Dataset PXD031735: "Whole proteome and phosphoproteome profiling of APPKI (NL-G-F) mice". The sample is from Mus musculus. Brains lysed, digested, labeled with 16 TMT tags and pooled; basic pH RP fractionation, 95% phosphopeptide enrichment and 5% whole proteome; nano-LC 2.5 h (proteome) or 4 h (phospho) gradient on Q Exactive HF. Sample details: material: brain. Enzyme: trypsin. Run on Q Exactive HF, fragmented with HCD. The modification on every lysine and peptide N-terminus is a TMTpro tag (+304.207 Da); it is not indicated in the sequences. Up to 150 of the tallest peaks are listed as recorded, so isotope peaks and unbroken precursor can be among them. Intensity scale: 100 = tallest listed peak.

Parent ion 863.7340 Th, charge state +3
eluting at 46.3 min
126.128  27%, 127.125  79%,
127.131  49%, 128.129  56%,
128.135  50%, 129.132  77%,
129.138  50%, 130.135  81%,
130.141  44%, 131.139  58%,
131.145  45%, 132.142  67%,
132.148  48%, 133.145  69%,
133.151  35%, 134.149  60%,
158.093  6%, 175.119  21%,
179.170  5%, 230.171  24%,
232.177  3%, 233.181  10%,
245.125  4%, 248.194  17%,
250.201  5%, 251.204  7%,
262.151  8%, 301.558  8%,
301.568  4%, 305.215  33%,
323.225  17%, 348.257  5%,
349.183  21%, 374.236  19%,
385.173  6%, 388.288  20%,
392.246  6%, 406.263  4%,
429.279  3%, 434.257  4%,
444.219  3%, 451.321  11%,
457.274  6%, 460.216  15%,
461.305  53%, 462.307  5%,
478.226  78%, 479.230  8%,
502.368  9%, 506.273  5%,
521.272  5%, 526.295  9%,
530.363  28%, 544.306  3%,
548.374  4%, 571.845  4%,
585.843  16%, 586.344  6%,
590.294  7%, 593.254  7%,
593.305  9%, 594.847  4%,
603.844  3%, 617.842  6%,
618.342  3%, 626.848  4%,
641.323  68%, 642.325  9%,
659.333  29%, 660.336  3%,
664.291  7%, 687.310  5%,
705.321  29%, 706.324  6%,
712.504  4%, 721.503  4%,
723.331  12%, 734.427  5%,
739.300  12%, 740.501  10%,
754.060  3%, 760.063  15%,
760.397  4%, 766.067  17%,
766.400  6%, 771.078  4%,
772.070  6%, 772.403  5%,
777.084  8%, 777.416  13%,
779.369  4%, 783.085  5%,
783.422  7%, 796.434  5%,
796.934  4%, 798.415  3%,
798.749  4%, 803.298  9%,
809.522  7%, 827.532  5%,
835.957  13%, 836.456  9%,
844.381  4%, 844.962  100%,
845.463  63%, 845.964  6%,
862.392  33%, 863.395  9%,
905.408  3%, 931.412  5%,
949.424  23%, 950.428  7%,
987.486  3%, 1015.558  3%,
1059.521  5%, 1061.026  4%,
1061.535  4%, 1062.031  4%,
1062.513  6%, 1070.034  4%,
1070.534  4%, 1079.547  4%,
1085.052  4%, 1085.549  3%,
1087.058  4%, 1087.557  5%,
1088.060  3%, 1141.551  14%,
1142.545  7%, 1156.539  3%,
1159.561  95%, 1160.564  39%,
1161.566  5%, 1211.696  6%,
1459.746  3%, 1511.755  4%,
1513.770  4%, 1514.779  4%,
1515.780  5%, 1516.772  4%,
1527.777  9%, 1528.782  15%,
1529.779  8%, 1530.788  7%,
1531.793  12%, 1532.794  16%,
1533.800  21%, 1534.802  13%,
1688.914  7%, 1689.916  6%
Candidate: S(+79.97)M(+15.99)S(+79.97)DPKPLSPTADESSR
Match confidence: secure
Competing matches: n/a
Formula: C89[13C]14H173N23[15N]4O43P2S
Theoretical neutral mass: 2588.1728 Da
Error: +2.9 ppm
Intensity explained: 64%
Bonds covered: 11 of 16
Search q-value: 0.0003
Protein: Protein piccolo (Pclo, Q9QYX7)
Measured neutral mass: 2588.180 Da
Annotation: 175.119: y1, 262.151: y2, 349.183: y3, 478.226: y4, 593.254: y5, 664.291: y6, 949.424: y9, 1062.513: y10, 1159.561: y11, 796.434: y12++, 1688.914: y13, 844.962: y13++, 158.093: y1-NH3, 245.125: y2-NH3, 460.216: y4-H2O, 844.381: y8-H2O, 931.412: y9-H2O, 1141.551: y11-H2O, 835.957: y13-H2O++, 521.272: b2-H3PO4, 803.298: b4-H3PO4, 444.219: a1, 385.173: internal PTAD, 740.501: internal PKPL, 827.532: internal PKPLS, 305.215: cleaved tag, 126.128: reporter ion, 127.125: reporter ion, 127.131: reporter ion, 128.129: reporter ion, 128.135: reporter ion, 129.132: reporter ion, 129.138: reporter ion, 130.135: reporter ion, 130.141: reporter ion, 131.139: reporter ion, 131.145: reporter ion, 132.142: reporter ion, 132.148: reporter ion, 133.145: reporter ion, 133.151: reporter ion, 134.149: reporter ion, 479.230: y4 isotope, 796.934: y12++ isotope, 836.456: y13-H2O++ isotope, 845.463: y13++ isotope, 845.964: y13++ 2nd isotope, 950.428: y9 isotope, 1142.545: y11-H2O isotope, 1160.564: y11 isotope, 1161.566: y11 2nd isotope, 1689.916: y13 isotope